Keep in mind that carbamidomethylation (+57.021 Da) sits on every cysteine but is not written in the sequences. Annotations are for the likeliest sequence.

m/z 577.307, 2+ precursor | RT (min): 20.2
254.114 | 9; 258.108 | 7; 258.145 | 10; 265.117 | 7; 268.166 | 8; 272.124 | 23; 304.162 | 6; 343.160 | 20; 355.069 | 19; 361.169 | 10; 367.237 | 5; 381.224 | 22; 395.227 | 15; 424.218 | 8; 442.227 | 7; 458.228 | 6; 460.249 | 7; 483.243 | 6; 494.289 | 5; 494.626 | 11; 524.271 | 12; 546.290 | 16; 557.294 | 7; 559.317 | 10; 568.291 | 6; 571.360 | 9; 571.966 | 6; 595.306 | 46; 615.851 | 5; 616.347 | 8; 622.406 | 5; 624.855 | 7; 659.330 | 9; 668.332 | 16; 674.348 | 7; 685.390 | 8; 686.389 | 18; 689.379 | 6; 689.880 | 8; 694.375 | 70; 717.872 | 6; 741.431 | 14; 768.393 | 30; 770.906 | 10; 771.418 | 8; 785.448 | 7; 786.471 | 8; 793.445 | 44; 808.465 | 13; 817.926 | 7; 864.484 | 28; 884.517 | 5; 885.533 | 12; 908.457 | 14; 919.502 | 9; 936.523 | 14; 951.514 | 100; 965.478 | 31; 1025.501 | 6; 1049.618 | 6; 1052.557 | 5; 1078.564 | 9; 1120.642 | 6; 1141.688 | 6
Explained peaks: 258.145: int(SAV) | 272.124: b3-H2O | 343.160: b4-H2O | 361.169: b4 | 395.227: y3 | 442.227: b5-H2O | 460.249: b5 | 524.271: y4 | 559.317: b6 | 595.306: y5 | 694.375: y6 | 793.445: y7 | 864.484: y8 | 951.514: y9 | 1052.557: y10
Putative peptide: TTSAVVAEFTK (very high)
Modifications: none
Monoisotopic mass: 1152.6027 Da
Matched intensity: 46%
Cleavages seen: 8 of 10
Species: Myxococcus xanthus
Neutral mass: 1152.599 Da
Another precursor seems to contribute: TSYEQAIQADLKPHK [z=3] - 381.224: y3 | 622.406: y5 | 808.465: y7 | 936.523: y8 | 1120.642: y10

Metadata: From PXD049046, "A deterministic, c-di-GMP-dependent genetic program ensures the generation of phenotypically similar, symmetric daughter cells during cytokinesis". Taxon: Myxococcus xanthus. Conditions of this sample: material: cells; treatment: biotin 100 µM and cephalexin 35 µg/ml; time: 4 h; medium: 1% CTT liquid medium; extract: streptavidin enrichment of biotinylated proteins, on-bead tryptic digest. Proteins were proteolysed with trypsin. Data were collected with HCD fragmentation on Orbitrap Exploris 480.